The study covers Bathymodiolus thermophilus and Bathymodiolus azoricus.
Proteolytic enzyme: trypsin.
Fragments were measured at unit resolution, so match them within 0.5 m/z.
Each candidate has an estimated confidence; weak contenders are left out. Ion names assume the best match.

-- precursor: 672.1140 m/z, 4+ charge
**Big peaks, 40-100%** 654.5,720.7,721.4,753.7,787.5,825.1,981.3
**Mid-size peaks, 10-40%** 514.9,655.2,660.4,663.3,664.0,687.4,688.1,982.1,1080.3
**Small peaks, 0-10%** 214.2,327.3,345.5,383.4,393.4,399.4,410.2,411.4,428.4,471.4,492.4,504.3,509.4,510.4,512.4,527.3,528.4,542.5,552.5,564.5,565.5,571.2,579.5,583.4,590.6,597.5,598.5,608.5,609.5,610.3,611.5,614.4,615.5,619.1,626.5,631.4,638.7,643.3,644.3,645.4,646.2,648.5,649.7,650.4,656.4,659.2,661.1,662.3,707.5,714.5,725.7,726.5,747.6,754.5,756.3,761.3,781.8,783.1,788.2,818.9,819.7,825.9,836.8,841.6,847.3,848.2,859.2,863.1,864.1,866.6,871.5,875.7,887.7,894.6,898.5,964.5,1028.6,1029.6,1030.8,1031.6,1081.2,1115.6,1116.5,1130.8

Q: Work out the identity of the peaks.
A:
  614.4 y6
  660.4 y13²⁺
  981.3 y19²⁺
  654.5 y19³⁺
  1030.8 y20²⁺ +V
  687.4 y20³⁺
  1080.3 y21²⁺ +V
  720.7 y21³⁺
  753.7 y22³⁺ +V
  787.5 y23³⁺ +T
  825.1 y24³⁺ +L
  863.1 y25³⁺ +N
  214.2 b2 +VN
  428.4 b4 +LT
  527.3 b5 +V
  509.4 b5-H2O

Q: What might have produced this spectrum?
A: VNLTVVVPAVENMPAHNASKPGDVVK [0.99]